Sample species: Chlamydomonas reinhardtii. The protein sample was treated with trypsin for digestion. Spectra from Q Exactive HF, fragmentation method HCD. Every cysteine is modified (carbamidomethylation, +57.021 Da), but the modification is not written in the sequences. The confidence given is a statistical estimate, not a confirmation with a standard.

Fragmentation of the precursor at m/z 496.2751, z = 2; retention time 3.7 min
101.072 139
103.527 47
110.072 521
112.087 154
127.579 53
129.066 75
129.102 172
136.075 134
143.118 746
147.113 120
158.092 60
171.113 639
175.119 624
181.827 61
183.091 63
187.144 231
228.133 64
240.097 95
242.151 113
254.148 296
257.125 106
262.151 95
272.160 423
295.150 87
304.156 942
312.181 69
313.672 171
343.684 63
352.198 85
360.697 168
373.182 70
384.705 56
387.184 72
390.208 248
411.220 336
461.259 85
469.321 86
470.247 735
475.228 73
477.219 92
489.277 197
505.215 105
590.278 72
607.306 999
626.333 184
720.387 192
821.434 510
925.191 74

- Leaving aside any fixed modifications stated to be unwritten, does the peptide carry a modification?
  The answer is no.

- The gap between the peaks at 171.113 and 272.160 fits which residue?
  The interval measures 101.047 and matches threonine (T), residue mass 101.048.

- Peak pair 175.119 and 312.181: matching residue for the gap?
  For a gap of 137.062, the match is histidine (H), with residue mass 137.059.

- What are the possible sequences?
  {"AVTIHGTHR": 0.99}

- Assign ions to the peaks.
  110.07 [Imm-H], 112.09 [Imm-R-NH3], 143.12 [a2], 158.09 [y1-NH3], 171.11 [b2], 175.12 [y1], 254.15 [b3-H2O], 272.16 [b3], 295.15 [y2-NH3], 304.16 [y5²⁺], 312.18 [y2], 352.20 [TIH internal], 360.70 [y6²⁺], 411.22 [y7²⁺], 470.25 [y4], 590.28 [y5-NH3], 607.31 [y5], 720.39 [y6], 821.43 [y7]

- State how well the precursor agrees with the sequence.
  The calculated m/z comes out at 496.2752, for an error of -0.3 ppm.